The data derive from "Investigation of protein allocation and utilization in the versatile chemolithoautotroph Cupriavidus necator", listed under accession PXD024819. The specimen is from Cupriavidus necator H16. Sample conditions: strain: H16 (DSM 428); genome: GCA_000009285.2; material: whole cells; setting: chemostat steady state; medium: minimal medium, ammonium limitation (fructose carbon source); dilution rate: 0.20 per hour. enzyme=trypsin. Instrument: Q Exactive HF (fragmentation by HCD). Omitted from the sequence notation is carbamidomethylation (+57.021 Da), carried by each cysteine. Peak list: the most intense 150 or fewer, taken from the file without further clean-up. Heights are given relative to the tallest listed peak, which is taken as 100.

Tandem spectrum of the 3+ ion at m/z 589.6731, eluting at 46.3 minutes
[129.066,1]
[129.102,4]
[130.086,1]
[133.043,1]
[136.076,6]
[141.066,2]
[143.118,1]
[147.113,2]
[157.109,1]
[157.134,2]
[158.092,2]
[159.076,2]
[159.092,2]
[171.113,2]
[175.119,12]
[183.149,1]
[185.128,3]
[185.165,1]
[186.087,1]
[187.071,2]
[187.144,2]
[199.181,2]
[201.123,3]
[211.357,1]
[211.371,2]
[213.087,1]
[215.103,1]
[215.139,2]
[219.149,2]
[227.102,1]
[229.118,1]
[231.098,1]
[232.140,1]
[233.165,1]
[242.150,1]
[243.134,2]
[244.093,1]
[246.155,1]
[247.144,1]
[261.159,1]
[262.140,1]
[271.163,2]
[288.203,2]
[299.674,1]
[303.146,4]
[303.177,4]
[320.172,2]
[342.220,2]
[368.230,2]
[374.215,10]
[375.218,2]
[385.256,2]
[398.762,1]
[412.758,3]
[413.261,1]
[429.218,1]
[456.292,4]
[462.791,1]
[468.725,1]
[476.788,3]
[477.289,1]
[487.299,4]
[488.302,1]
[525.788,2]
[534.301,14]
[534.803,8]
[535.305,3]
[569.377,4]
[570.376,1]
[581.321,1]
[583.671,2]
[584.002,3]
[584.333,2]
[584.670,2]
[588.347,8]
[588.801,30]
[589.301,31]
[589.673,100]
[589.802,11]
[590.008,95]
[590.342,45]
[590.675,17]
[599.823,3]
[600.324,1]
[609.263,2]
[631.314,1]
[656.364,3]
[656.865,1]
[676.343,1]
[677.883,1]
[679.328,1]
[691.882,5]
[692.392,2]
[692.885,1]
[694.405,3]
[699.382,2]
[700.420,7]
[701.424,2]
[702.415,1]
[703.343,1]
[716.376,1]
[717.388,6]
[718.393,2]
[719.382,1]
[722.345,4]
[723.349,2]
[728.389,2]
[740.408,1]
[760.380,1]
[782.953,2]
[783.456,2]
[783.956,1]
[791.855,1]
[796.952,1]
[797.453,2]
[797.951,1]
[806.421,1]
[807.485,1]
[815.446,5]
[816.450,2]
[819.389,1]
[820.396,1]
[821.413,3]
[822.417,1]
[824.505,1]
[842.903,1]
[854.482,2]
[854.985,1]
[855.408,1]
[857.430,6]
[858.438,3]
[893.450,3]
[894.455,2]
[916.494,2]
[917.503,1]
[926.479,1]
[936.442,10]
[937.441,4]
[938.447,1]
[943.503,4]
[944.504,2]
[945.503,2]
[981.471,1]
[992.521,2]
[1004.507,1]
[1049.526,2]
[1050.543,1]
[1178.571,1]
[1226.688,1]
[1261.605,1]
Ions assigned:
  175.12 y1 +R
  288.20 y2 +I
  385.26 y3 +P
  456.29 y4 +A
  569.38 y5 +L
  700.42 y6 +M
  815.45 y7 +D
  943.50 y8 +Q
  1226.69 y11 +GIL
  157.11 b2++ +RR
  271.16 b4++ +VE
  299.67 b5++ +G
  824.51 b7 +IL
  412.76 b7++
  476.79 b8++ +Q
  534.30 b9++ +D
  599.82 b10++ +M
  656.36 b11++ +L
  691.88 b12++ +A
  740.41 b13++ +P
  796.95 b14++ +I
  158.09 y1-NH3
  368.23 y3-NH3
  926.48 y8-NH3
  694.41 b6-NH3
  807.49 b7-NH3
  525.79 b9-NH3++
  583.67 p-H2O+++
  584.00 p-NH3+++
  589.67 p+++
  413.26 b7++ isotope
  477.29 b8++ isotope
  534.80 b9++ isotope
  535.31 b9++ 2nd isotope
  570.38 y5 isotope
  584.33 p-NH3+++ isotope
  584.67 p-NH3+++ 2nd isotope
  590.01 p+++ isotope
  590.34 p+++ 2nd isotope
  590.68 p+++ 3rd isotope
  600.32 b10++ isotope
  656.87 b11++ isotope
  701.42 y6 isotope
  797.45 b14++ isotope
  797.95 b14++ 2nd isotope
  816.45 y7 isotope
  944.50 y8 isotope
  945.50 y8 2nd isotope
Peptide: RRVEGILQDMLAPIR - confident, 99%
Precursor error: -0.6 ppm | Bonds covered: 11 of 14 | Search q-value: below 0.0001 | From protein: Tryptophan--tRNA ligase (trpS, Q0KEA6) | Observed mass: 1765.997 Da | Residues whose order the peaks leave open: V3-E4